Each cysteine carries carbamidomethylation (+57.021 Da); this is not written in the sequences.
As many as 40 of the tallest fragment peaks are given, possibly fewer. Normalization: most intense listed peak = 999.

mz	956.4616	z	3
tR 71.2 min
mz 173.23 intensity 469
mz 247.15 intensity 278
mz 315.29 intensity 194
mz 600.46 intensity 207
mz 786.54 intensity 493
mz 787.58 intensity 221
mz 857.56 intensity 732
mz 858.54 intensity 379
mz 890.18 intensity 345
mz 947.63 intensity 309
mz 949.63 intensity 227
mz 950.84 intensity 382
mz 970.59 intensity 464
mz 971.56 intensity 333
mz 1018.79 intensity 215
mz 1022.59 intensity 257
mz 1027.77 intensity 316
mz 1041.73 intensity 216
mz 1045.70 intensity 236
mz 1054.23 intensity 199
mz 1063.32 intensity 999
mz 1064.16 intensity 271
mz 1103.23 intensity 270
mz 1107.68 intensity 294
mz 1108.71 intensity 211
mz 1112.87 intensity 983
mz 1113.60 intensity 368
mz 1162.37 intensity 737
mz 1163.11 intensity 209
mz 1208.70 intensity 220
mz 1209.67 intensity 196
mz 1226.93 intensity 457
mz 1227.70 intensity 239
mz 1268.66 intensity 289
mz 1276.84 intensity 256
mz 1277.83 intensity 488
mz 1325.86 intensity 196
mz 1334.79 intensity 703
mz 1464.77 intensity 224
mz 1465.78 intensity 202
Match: SINTEVVACSVDSQFTHLAWINTPR with a sodium ion in place of a proton (+21.982 Da) (unlocalised) - high
Source protein: Peroxiredoxin-4 (PRDX4, Q13162)
Protein's organism: Homo sapiens
Annotation: y5 600.46, y6 786.54, y7 857.56, y8 970.59, y9 1107.68, y10 1208.70, y16^2+ 947.63, y17^2+ 1027.77, y18^2+ 1063.32, y19^2+ 1112.87, y20^2+ 1162.37, y21^2+ 1226.93, y23^3+ 890.18, b3 315.29, b17^2+ 949.63, b19^2+ 1041.73, y17-H2O^2+ 1018.79, y18-H2O^2+ 1054.23, a2 173.23, prec-H2O^3+ 950.84, y6 isotope 787.58, y7 isotope 858.54, y8 isotope 971.56, y9 isotope 1108.71, y10 isotope 1209.67

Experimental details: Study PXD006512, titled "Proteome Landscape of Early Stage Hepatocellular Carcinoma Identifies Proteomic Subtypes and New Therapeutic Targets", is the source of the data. Organism(s): Homo sapiens. Proteins were subjected to digestion with trypsin. Mass spectrometer: Orbitrap Fusion. Fragmentation method: HCD. Fragment tolerance: 0.5 m/z.